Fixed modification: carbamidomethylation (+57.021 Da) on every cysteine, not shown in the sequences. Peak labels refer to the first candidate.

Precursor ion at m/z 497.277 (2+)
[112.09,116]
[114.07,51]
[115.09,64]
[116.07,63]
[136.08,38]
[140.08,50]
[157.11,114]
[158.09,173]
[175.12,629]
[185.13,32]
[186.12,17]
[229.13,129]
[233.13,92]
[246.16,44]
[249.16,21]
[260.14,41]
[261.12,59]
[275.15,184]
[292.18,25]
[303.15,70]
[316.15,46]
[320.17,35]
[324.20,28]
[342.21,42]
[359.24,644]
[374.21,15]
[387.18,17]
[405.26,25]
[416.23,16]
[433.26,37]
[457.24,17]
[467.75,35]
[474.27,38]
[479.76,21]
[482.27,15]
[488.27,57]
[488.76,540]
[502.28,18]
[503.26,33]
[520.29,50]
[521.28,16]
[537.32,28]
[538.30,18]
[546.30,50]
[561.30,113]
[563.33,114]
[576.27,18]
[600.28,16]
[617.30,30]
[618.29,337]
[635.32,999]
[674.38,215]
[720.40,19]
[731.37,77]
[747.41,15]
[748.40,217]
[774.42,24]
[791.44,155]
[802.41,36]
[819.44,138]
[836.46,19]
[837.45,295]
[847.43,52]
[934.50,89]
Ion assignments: {"175.12": "y1", "246.16": "y2", "359.24": "y3", "474.27": "y4", "561.30": "y5", "674.38": "y6", "837.45": "y7", "320.17": "b2", "433.26": "b3", "520.29": "b4", "635.32": "b5", "748.40": "b6", "819.44": "b7", "157.11": "y1-H2O", "158.09": "y1-NH3", "229.13": "y2-NH3", "342.21": "y3-NH3", "457.24": "y4-NH3", "303.15": "b2-NH3", "416.23": "b3-NH3", "502.28": "b4-H2O", "503.26": "b4-NH3", "617.30": "b5-H2O", "618.29": "b5-NH3", "731.37": "b6-NH3", "802.41": "b7-NH3", "292.18": "a2", "405.26": "a3", "720.40": "a6", "791.44": "a7", "488.27": "p-H2O++", "488.76": "p-NH3++", "185.13": "internal-LA", "316.15": "internal-LSD", "387.18": "internal-SDLA", "112.09": "immonium R-NH3", "136.08": "immonium Y"}
Candidate: RYLSDLAR 99%
Modifications: none
Observed mass: 992.539 Da
Stretches of unproven order: none

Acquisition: Conditions of this sample: run type: standard. Fragmentation type: HCD. Material: synthetic peptides.